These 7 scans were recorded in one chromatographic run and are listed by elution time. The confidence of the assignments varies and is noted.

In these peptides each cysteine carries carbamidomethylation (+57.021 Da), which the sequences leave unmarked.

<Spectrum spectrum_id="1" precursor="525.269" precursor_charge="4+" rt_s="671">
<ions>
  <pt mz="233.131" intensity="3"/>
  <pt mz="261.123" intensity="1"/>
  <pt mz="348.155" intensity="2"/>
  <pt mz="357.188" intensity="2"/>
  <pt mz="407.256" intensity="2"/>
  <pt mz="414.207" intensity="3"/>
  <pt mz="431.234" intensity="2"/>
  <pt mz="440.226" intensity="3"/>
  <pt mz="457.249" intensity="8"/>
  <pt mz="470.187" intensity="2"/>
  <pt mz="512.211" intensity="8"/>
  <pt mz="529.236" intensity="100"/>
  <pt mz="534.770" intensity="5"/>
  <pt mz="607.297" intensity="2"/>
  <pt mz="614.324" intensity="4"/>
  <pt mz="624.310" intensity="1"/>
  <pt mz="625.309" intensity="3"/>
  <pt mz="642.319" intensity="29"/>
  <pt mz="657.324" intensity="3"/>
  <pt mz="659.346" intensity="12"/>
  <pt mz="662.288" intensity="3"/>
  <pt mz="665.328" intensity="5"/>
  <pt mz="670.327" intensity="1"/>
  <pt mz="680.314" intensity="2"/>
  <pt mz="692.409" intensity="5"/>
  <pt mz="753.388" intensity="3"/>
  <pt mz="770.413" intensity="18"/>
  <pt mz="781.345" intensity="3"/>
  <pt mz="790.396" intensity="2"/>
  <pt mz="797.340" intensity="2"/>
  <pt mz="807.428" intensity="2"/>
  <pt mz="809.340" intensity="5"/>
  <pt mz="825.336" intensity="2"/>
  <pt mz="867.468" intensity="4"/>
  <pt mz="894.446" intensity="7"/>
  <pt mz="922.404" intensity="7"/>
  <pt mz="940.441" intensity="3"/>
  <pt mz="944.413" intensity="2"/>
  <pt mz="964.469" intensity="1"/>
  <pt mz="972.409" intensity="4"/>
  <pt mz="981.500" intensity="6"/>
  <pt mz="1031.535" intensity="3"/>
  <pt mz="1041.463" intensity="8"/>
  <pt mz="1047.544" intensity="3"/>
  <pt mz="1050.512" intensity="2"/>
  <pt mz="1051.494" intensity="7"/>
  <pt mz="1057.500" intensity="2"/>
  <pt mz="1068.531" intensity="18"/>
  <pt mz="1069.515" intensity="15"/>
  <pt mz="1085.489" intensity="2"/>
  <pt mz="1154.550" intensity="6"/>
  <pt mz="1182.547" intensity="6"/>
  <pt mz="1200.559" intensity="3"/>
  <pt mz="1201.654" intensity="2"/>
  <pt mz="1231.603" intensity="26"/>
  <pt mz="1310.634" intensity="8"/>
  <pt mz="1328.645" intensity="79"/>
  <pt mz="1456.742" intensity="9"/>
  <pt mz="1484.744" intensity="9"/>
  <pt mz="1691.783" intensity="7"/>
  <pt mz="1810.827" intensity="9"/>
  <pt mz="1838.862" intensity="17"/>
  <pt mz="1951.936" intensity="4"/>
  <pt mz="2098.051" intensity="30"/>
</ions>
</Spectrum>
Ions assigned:
692.409 → y5
807.428 → y6
981.500 → y8
1068.531 → y9
534.770 → y9²⁺
1231.603 → y10
1328.645 → y11
1456.742 → y12
624.310 → y16³⁺
357.188 → b3
414.207 → b4
529.236 → b5
642.319 → b6
770.413 → b7
867.468 → b8
1691.783 → b15
1838.862 → b16
1951.936 → b17
964.469 → y8-NH3
1050.512 → y9-H2O
607.297 → y10-H2O²⁺
1310.634 → y11-H2O
512.211 → b5-NH3
753.388 → b7-NH3
614.324 → a6
2098.051 → prec
261.123 → int. PY
348.155 → int. PYS
Suggested sequence: RAEGDIKPYSSSDREFLK
Conf.: 99%
Matched intensity: 71%
Taxon: Mus musculus

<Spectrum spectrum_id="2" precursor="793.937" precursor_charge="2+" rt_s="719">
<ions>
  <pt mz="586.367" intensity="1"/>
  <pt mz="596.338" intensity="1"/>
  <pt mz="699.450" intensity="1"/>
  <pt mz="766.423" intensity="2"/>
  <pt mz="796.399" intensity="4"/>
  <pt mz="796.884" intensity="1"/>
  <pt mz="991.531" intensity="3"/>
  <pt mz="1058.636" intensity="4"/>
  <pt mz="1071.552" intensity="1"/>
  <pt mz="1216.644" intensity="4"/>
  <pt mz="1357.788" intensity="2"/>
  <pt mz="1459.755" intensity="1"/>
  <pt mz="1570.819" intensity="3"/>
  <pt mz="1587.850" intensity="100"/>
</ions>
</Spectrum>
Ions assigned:
991.531 → y8
1216.644 → y10
596.338 → b5
Suggested sequence: EKLPQPVYETVQR
Conf.: 60%
Another precursor seems to contribute: DDNGKPYVLPSVRK [z=2] - y5 586.367, y6 699.450, y9 1058.636, y12 1357.788

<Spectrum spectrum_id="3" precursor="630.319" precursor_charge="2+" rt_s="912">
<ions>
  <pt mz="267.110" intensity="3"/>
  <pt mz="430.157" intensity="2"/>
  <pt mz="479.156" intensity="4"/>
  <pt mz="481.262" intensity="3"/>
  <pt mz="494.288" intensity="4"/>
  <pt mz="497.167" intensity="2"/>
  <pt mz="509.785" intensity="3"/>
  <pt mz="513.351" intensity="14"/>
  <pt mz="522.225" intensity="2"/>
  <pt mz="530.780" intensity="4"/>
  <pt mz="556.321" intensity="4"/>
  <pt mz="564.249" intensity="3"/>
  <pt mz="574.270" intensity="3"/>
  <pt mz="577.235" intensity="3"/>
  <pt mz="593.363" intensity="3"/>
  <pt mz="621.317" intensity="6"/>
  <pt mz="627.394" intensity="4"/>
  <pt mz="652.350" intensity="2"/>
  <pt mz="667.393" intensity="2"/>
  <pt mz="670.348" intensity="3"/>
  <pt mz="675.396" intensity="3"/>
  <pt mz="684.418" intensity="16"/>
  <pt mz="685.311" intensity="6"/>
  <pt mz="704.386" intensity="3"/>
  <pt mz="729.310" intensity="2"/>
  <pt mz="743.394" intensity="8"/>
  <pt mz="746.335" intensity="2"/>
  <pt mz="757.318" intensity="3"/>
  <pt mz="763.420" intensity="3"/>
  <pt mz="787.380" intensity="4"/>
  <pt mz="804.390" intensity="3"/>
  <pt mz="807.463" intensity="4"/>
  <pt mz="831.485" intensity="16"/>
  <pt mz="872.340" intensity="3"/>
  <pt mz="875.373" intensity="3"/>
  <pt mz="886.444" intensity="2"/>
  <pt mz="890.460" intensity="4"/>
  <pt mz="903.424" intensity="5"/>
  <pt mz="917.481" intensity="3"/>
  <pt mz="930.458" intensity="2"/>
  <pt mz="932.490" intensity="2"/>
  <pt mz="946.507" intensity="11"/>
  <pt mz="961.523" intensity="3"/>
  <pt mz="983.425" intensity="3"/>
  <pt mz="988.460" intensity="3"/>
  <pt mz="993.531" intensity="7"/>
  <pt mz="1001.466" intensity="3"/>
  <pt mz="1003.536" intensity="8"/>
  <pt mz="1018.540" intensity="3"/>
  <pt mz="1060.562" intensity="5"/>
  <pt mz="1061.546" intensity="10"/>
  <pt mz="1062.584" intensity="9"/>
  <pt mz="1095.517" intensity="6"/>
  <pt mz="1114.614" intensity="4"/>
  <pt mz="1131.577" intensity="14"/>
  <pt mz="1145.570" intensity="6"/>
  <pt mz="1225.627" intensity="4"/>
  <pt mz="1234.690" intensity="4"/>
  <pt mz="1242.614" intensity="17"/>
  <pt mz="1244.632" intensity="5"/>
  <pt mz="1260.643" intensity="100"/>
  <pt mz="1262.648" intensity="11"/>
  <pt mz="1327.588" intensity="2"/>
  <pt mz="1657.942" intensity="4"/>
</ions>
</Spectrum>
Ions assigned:
993.531 → y8
267.110 → b2
497.167 → b4
757.318 → b6
872.340 → b7
479.156 → b4-H2O
1095.517 → b9-H2O
621.317 → prec-H2O²⁺
Suggested sequence: EHDDIFDKLK
Conf.: 90%
Matched intensity: 8%

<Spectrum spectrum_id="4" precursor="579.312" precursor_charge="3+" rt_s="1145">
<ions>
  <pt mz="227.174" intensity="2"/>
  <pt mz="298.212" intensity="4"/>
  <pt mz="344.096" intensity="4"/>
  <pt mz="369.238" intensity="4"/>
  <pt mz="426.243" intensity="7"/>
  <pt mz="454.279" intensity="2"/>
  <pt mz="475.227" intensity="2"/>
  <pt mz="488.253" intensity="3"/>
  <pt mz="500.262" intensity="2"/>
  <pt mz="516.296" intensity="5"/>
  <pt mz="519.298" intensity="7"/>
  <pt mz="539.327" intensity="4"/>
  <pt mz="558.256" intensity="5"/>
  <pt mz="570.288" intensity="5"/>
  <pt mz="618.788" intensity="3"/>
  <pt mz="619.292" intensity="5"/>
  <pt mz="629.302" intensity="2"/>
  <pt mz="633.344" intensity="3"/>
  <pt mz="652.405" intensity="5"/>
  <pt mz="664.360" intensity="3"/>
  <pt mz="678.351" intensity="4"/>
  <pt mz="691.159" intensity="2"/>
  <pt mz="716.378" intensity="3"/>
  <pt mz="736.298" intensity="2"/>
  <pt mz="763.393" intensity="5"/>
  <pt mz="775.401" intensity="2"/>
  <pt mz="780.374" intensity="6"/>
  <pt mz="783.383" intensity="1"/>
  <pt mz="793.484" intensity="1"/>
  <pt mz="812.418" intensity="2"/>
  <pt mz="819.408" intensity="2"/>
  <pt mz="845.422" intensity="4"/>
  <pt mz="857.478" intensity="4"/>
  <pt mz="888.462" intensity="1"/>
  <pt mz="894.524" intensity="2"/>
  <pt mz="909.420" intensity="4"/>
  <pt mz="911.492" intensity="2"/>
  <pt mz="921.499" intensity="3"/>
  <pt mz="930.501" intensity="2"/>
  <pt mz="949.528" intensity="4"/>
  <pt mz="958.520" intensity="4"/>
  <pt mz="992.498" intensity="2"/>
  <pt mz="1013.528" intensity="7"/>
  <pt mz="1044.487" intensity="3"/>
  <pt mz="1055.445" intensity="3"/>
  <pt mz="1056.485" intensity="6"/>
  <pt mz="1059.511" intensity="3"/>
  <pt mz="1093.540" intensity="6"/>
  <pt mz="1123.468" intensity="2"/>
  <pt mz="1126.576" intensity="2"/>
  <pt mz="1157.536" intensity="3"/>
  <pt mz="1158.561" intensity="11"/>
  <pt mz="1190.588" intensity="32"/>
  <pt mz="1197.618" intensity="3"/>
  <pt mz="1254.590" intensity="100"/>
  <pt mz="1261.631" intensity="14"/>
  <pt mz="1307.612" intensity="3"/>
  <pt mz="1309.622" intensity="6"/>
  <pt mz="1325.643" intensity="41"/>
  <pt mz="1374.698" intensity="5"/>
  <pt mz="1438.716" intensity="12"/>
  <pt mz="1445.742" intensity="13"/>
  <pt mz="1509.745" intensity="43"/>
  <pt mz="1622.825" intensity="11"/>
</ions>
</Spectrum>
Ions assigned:
519.298 → y4
633.344 → y5
780.374 → y6
909.420 → y7
1056.485 → y8
1157.536 → y9
1254.590 → y10
1325.643 → y11
1438.716 → y12
1509.745 → y13
1622.825 → y14
227.174 → b2
298.212 → b3
716.378 → y6-CH4SO
845.422 → y7-CH4SO
1093.540 → y9-CH4SO
1190.588 → y10-CH4SO
618.788 → y10-H2O²⁺
619.292 → y10-NH3²⁺
1261.631 → y11-CH4SO
1307.612 → y11-H2O
1445.742 → y13-CH4SO
736.298 → int. PTFEM(+15.99)N
Suggested sequence: ILALAPTFEM(+15.99)NPM(+15.99)KK
Conf.: 99%
Matched intensity: 70%
Taxon: Mus musculus

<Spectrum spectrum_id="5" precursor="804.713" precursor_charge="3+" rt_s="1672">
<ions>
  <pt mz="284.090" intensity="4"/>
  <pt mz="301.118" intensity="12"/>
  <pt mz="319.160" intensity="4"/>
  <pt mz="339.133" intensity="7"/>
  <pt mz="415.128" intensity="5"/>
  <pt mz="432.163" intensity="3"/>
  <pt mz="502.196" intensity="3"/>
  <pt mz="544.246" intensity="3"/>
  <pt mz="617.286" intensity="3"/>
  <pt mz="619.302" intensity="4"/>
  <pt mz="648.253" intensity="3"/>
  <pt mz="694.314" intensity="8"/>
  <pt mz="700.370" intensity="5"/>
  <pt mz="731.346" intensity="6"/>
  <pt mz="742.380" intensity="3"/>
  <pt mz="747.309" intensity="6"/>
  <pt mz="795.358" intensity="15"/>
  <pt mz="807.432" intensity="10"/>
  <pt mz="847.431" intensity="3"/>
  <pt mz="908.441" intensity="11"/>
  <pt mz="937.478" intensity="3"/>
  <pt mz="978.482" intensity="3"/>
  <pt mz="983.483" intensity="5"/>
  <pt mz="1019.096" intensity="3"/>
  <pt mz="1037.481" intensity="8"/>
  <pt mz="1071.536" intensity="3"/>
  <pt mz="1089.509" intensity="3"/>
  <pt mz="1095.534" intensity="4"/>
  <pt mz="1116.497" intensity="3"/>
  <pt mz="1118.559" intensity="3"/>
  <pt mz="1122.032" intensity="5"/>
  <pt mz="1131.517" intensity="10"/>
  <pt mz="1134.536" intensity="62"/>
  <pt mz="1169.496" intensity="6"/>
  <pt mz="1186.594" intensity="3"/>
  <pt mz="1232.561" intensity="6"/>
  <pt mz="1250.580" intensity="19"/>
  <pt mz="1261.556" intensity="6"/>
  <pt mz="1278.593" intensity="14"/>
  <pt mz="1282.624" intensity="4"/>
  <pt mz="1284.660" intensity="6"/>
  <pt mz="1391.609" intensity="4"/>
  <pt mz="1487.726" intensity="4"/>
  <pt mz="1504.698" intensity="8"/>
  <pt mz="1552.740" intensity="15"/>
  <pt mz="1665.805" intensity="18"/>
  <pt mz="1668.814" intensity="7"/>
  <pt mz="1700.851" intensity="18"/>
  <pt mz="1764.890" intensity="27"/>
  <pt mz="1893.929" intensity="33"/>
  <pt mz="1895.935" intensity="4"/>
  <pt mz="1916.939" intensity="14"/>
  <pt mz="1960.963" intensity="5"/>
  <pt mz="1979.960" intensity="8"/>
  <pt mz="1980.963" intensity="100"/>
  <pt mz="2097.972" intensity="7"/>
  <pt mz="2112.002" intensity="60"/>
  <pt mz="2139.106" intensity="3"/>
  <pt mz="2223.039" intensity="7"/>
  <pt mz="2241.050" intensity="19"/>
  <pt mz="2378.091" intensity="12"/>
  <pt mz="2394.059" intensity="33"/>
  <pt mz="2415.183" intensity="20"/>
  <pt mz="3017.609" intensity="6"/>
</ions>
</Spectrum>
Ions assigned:
319.160 → y3
694.314 → y6
795.358 → y7
908.441 → y8
1037.481 → y9
1134.536 → y10
1552.740 → y13
1665.805 → y14
1764.890 → y15
1893.929 → y16
1980.963 → y17
2112.002 → y18
2241.050 → y19
301.118 → b3
432.163 → b4
747.309 → b7
1131.517 → b10
1278.593 → b11
1504.698 → b13
2223.039 → y19-H2O
284.090 → b3-NH3
415.128 → b4-NH3
1261.556 → b11-NH3
1250.580 → a11
Suggested sequence: GNEMSEVLRDFPELTM(+15.99)EVDGK
Conf.: 99%
Matched intensity: 65%
Taxon: Mus musculus

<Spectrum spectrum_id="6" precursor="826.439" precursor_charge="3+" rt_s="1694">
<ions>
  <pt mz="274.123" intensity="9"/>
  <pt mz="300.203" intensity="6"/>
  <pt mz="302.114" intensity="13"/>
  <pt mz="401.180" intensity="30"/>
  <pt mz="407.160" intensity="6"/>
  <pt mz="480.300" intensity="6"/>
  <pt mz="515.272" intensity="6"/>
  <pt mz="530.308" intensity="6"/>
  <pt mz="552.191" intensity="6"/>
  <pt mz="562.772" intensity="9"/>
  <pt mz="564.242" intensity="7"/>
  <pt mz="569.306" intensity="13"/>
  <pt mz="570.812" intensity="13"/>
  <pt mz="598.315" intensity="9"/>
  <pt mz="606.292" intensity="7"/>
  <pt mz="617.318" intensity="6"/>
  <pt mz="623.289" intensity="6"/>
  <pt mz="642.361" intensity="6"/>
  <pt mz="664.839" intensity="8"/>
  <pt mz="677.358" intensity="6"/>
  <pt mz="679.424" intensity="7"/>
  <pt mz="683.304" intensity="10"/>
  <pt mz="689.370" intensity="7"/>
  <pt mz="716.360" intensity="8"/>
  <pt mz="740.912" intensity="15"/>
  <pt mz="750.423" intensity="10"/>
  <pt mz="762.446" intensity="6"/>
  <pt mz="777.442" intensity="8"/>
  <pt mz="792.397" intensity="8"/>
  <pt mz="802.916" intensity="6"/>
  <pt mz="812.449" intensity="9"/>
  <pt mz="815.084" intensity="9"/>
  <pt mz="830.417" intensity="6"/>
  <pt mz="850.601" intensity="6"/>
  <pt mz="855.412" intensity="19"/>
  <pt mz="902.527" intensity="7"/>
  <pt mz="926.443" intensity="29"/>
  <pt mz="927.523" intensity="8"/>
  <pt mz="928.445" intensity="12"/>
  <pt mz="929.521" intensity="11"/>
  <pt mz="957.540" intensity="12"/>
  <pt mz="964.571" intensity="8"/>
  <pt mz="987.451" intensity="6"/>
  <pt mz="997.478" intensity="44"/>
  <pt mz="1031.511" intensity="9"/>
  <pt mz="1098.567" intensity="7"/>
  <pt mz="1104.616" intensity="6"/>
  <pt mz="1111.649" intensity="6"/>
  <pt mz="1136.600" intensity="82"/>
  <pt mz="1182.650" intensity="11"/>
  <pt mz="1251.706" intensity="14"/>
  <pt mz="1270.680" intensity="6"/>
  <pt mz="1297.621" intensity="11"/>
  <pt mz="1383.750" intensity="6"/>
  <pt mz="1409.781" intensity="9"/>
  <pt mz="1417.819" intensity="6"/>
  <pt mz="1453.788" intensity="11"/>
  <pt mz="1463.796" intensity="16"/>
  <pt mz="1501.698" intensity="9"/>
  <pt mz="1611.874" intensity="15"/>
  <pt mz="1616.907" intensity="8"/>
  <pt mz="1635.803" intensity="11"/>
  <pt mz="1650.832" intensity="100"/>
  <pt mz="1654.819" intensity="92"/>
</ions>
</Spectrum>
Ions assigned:
855.412 → y7
926.443 → y8
997.478 → y9
964.571 → b9
1182.650 → b11
740.912 → b14²⁺
1463.796 → b14-NH3
Suggested sequence: ALKLPNLVDM(+15.99)AAQVAAGM(+15.99)AYIER
Conf.: 60%

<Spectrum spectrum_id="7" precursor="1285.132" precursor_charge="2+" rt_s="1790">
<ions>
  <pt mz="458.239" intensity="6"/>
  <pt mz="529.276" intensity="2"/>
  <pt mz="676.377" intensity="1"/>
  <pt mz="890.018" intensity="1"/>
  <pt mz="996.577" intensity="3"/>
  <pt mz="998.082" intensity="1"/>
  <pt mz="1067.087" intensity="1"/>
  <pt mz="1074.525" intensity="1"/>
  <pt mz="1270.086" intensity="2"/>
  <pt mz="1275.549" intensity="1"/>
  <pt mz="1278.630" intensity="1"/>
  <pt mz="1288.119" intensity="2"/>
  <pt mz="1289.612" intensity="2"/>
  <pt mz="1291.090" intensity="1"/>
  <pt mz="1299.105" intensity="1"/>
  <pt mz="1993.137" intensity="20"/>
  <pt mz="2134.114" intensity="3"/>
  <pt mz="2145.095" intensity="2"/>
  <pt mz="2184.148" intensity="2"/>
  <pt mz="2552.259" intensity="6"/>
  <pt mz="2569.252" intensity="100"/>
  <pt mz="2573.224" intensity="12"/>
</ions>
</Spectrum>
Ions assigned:
458.239 → y4
529.276 → y5
1275.549 → b12
2569.252 → prec
Suggested sequence: TGLCSPEDNSLTPLLDEVVAPEGR
Conf.: 60%

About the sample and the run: The sample originates from Mus musculus. Camk2a+ excitatory neurons in mice were labelled in vivo with a cell-type-specific BONCAT tool (mutant PheRS expressed under Camk2a-Cre), brain regions were dissected, and labelled nascent proteins were enriched and analysed by LC-MS. These runs compare cortex from a BONCAT transgenic mouse with a wild-type background control to identify labelled neuronal proteins. Conditions of this sample: extract: BONCAT-labelled protein enrichment (DBCO beads). Proteolysis was carried out with trypsin. Instrument | timsTOF Pro.